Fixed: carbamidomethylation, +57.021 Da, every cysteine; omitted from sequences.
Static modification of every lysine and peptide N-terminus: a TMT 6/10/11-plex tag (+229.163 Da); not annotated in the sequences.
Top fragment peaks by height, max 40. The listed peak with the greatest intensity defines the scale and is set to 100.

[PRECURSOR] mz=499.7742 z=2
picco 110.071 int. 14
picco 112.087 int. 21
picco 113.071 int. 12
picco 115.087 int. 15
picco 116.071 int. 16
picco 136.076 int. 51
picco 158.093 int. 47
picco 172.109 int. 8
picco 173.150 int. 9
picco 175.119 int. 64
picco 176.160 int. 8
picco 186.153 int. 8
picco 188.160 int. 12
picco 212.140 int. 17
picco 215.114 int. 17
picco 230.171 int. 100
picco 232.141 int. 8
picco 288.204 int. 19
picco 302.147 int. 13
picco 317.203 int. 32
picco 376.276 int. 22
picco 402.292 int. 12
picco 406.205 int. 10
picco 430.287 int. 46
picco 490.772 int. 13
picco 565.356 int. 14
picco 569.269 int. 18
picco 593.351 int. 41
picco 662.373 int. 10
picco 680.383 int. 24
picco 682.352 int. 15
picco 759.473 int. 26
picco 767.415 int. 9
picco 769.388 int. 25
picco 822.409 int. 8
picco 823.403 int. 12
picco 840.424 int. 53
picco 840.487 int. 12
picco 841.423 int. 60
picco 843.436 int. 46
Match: SLYSSGR
Estimated probability: 0.99
Molecular formula: C40[13C]4H72N11[15N]O14 | Monoisotopic mass: 997.5395 Da | Matched intensity: 58% | Bonds covered: 6 of 6 | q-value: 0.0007 | From protein: Actin (ACT1, P60010) | Residues: 141-147 | Specificity: one end was not made by the enzyme | Order not shown by the fragments: none
Interpreted peaks:
175.119: y1 +R
232.141: y2 +G
406.205: y4 +SS
569.269: y5 +Y
682.352: y6 +L
317.203: b1 +S
430.287: b2 +L
593.351: b3 +Y
680.383: b4 +S
767.415: b5 +S
158.093: y1-NH3
215.114: y2-NH3
302.147: y3-NH3
662.373: b4-H2O
402.292: a2
565.356: a3
490.772: prec-H2O 2+
112.087: immonium R-NH3
136.076: immonium Y
230.171: whole tag

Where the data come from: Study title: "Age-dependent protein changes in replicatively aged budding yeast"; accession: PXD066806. Source organism: Saccharomyces cerevisiae. Nuclei isolated with a kit, bead-beaten in urea buffer, reduced, alkylated, methanol/chloroform precipitated, trypsin digested, C18 desalted, TMT labelled and pooled; nano C18 LC, 2 h gradient, Q Exactive HF-X, HCD MS2. Conditions of this sample: strain: BY4743 (diploid); material: isolated nuclei. The digest was prepared with trypsin.